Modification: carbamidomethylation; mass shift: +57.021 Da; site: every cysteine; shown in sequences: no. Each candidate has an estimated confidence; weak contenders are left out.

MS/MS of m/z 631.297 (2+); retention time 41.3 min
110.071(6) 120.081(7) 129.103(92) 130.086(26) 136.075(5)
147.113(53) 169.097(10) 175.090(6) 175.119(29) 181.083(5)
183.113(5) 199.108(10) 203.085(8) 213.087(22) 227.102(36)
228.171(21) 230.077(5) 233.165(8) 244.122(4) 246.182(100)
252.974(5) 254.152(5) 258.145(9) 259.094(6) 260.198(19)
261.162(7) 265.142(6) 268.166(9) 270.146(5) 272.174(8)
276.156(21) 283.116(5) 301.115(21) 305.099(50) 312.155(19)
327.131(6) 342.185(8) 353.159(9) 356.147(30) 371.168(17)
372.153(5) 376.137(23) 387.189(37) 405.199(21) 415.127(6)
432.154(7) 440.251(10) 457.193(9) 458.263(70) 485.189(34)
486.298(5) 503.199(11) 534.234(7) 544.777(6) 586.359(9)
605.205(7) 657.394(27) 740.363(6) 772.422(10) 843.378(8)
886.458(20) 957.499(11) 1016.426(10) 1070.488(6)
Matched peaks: y1-H2O (129.103), y1-NH3 (130.086), y1 (147.113), y2-H2O (228.171), y2 (246.182), int(AND) (301.115), b2 (305.099), int(PDV) (312.155), int(ANDA) (372.153), b3 (376.137), int(MAND) (432.154), y4-H2O (440.251), y4 (458.263), y10^2+ (544.777), y5 (586.359), b5 (605.205), y6 (657.394), y7 (772.422), y8 (886.458), y9 (957.499), b9 (1016.426)
Best match: [Acetyl]-MMANDAKPDVK, probability 0.99
Modified residues: acetylation on the N-terminus; Molecular formula: C52H88N14O18S2; Monoisotopic mass: 1260.5842 Da; Explained intensity: 55%; Source protein: Transketolase-like protein 2 (TKTL2, Q9H0I9); Residues: 1-11; Precursor neutral mass: 1260.579 Da

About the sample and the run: The biological source of the sample is Homo sapiens. The proteins had been digested by trypsin. Note that fragmentation was by HCD.